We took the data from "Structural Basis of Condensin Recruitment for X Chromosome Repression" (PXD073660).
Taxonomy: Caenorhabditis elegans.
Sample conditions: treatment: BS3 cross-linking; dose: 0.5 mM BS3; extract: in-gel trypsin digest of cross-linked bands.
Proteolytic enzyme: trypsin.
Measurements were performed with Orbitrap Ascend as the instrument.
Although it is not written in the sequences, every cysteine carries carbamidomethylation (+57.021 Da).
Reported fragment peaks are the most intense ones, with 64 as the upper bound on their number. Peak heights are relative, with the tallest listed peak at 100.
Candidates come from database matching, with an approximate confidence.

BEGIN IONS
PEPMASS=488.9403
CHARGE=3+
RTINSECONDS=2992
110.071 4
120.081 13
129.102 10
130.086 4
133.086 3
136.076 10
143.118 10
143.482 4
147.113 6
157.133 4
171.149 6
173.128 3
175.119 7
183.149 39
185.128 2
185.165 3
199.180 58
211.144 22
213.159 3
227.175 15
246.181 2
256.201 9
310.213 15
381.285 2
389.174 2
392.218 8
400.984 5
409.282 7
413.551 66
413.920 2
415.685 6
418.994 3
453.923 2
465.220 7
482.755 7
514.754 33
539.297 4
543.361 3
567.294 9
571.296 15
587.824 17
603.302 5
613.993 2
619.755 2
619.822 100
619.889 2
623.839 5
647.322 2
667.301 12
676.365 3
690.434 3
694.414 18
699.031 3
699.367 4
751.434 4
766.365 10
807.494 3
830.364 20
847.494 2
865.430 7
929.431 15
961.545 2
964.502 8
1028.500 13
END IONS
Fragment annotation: 619.822 [y10++], 413.551 [y10+++], 199.180 [a2], 183.149 [LP-CO internal], 514.754 [y8++], 211.144 [LP internal], 830.364 [y6], 587.824 [y10-CH4SO++], 227.175 [b2], 929.431 [y7], 310.213 [PIV internal], 571.296 [y9++], 1028.500 [y8], 667.301 [y5], 766.365 [y6-CH4SO], 129.102 [y1-H2O], 136.076 [Imm-Y], 964.502 [y8-CH4SO], 465.220 [y7++], 482.755 [y8-CH4SO++], 409.282 [PIVV internal], 865.430 [y7-CH4SO], 415.685 [y6++], 147.113 [y1], 603.302 [y5-CH4SO], 130.086 [y1-NH3], 539.297 [y9-CH4SO++], 676.365 [y11++], 213.159 [IV internal], 185.165 [IV-CO internal]
Top hit: LLPIVVYGM[Oxidation]RCK 99%
Mods: oxidation on M9; Monoisotopic mass: 1463.7993 Da; Mass error: -0.1 ppm; Matched intensity: 78%; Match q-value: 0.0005; Protein: Condensin complex subunit 1 (dpy-28, Q9U2M1); Precursor neutral mass: 1463.799 Da; Stretches of unproven order: G8-C11